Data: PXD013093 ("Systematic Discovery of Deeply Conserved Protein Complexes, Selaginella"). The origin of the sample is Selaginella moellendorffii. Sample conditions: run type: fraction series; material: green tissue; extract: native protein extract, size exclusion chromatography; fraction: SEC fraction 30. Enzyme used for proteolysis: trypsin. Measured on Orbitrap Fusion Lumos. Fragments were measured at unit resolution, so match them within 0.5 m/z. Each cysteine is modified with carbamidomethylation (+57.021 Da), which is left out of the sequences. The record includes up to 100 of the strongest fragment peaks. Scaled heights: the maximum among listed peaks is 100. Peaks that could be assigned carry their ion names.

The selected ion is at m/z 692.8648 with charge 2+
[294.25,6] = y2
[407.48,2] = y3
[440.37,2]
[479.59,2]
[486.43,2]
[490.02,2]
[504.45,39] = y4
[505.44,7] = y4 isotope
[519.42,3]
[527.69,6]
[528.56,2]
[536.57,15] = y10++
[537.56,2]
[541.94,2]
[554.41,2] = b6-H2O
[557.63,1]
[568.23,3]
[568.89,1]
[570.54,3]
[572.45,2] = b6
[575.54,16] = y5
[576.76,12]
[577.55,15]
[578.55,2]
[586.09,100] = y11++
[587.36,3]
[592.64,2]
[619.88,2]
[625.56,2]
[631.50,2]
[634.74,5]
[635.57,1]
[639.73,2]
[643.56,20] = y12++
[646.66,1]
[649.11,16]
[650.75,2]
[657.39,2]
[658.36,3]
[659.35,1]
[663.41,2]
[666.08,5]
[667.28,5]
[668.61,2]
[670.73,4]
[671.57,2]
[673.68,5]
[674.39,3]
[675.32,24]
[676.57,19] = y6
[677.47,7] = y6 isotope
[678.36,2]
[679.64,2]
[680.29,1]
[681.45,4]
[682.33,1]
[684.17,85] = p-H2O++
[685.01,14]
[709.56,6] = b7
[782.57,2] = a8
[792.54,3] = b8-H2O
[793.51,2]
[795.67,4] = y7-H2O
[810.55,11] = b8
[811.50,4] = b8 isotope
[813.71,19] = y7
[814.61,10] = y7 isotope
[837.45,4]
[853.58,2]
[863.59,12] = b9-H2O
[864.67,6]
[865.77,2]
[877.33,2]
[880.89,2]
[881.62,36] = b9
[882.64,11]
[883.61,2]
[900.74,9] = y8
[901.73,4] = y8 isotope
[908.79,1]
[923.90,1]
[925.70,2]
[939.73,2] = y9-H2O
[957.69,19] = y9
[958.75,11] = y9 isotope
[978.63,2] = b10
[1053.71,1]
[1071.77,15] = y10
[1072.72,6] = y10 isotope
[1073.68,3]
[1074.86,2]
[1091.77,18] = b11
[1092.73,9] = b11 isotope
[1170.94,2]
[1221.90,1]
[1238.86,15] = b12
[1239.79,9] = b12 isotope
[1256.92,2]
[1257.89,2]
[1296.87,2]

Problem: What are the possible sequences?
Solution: VDVNGSHTAPLFK (prob. 99%)

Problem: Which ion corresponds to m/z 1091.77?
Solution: At m/z 1091.77: b11, corresponding to the first 11 residues (VDVNGSHTAPL), charge 1+.

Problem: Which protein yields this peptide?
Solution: Glutathione peroxidase (SELMODRAFT_140057, D8QNI9), residues 101 to 113.